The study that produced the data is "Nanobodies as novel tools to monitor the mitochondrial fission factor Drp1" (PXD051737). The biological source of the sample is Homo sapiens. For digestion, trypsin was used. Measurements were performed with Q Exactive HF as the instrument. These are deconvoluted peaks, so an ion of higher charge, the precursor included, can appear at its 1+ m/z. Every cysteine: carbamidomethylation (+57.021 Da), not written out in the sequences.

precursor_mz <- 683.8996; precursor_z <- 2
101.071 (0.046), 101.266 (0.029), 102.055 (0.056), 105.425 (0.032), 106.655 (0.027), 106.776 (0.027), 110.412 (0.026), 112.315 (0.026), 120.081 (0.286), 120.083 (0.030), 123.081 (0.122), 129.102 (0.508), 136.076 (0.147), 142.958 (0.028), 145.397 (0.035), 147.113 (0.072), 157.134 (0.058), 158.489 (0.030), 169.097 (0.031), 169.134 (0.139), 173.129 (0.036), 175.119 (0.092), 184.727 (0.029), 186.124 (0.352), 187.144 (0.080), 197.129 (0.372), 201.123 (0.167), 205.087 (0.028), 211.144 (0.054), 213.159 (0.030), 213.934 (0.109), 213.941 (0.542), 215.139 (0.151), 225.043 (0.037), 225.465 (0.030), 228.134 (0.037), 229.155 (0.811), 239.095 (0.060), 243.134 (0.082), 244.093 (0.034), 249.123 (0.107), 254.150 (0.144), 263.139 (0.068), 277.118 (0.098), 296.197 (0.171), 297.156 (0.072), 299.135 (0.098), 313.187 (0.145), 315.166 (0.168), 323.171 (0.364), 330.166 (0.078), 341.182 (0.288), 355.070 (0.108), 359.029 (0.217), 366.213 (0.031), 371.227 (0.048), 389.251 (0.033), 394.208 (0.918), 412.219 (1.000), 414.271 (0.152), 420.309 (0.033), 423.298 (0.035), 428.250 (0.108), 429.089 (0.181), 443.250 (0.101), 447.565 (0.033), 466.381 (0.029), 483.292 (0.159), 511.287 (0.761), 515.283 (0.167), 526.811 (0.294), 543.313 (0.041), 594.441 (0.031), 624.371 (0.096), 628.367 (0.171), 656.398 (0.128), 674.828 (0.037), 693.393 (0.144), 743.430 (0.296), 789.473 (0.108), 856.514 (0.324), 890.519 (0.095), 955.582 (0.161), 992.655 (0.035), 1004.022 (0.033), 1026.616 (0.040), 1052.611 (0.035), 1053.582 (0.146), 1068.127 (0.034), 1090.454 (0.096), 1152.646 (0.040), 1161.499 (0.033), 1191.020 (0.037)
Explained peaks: 102.055 [Imm-E], 169.134 [a2+], 173.129 [int IS-CO], 186.124 [int GK], 197.129 [b2+], 201.123 [int IS], 211.144 [y2-H2O+], 213.159 [int VI], 215.139 [int LE-CO], 229.155 [y2+], 243.134 [int LE], 254.150 [b3+], 297.156 [int EGK-H2O], 313.187 [a4+], 315.166 [int EGK], 323.171 [b4-H2O+], 330.166 [int SLE], 341.182 [b4+], 371.227 [int SAVI], 394.208 [b5-H2O+], 412.219 [b5+], 414.271 [y4+], 428.250 [int LEGK], 443.250 [int ISLE], 483.292 [a6+], 511.287 [b6+], 543.313 [y5+], 624.371 [b7+], 656.398 [y6+], 693.393 [b8-H2O+], 743.430 [y7+], 856.514 [y8+], 955.582 [y9+], 1026.616 [y10+]
Best candidate: (+26.02)-LGGSAVISLEGKPL (confidence 90%)
Modified residues: an acetaldehyde adduct on the N-terminus | Calculated mass: 1365.7868 Da | Bonds covered: 10 of 13 | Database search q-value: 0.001 | Protein: Cofilin-1 (CFL1, P23528) | Position in protein: 153-166 | Observed mass: 1365.785 Da | Residues the ladder does not order: L1-G2, G11-K12, P13-L14